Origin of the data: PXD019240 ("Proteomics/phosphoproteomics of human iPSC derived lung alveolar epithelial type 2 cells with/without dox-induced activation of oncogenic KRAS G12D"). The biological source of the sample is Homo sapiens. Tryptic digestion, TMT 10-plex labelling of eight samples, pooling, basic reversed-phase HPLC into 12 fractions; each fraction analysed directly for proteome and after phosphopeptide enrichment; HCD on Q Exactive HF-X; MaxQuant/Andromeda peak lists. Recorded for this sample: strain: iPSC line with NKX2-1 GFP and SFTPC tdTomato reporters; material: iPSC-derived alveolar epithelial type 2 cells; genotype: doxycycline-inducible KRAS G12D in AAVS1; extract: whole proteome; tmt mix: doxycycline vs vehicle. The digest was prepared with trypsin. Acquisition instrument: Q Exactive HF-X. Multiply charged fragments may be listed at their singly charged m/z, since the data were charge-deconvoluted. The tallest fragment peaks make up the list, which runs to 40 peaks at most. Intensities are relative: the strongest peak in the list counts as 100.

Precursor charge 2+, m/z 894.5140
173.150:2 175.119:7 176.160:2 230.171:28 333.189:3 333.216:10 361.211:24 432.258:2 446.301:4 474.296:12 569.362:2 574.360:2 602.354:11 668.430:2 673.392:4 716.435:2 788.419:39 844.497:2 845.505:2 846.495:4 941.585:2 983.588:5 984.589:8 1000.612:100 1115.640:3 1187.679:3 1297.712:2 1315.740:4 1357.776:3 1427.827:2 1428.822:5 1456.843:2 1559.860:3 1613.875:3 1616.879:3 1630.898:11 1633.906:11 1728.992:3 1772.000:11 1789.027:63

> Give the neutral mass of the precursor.
The calculation (m/z − 1.00728) × 2 returns 1787.013 Da.

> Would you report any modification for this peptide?
Yes. On the peptide: a TMT 6/10/11-plex tag on the N-terminus and a TMT 6/10/11-plex tag on K8.

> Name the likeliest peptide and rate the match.
- (+229.16)-MLQADPNK(+229.16)VSAR	firm

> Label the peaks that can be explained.
ion	m/z
y1	175.119
whole tag	230.171
y3	333.189
a1	333.216
b1	361.211
y4	432.258
a2	446.301
b2	474.296
internal PNK(+229.16)	569.362
a3	574.360
b3	602.354
internal PNK(+229.16)V	668.430
b4	673.392
b5	788.419
y7-NH3	983.588
y7	1000.612
y8	1115.640
y10-NH3	1297.712
y11	1427.827

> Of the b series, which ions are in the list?
b1, b2, b3, b4 and b5.

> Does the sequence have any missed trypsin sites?
Missed sites: 1, after K8.